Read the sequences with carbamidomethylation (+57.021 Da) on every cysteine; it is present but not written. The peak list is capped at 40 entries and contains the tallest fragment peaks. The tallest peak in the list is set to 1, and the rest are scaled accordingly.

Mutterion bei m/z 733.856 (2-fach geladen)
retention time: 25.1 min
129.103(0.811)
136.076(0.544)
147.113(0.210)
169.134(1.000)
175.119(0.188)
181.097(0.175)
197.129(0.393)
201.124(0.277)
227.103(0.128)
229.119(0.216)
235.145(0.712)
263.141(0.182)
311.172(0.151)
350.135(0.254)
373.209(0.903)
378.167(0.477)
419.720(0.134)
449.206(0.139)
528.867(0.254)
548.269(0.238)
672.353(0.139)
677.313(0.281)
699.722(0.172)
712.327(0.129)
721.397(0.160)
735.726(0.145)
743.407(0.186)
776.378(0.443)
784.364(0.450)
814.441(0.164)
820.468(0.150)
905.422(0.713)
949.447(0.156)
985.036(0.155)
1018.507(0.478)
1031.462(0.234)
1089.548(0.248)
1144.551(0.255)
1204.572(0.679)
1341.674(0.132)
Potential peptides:
1) VYDALEVENGTEK | 0.99
Modified residues: none
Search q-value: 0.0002
Measured neutral mass: 1465.697 Da
Ions assigned: 129.103 (y1-H2O+), 136.076 (Imm-Y), 147.113 (y1+), 201.124 (int. EV-CO), 229.119 (int. EV), 235.145 (a2+), 263.141 (b2+), 350.135 (int. YDA), 378.167 (b3+), 449.206 (b4+), 548.269 (y5+), 677.313 (y6+), 776.378 (y7+), 905.422 (y8+), 1018.507 (y9+), 1089.548 (y10+), 1204.572 (y11+)

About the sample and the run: Protease used: trypsin. Measured on LTQ Orbitrap Elite (HCD).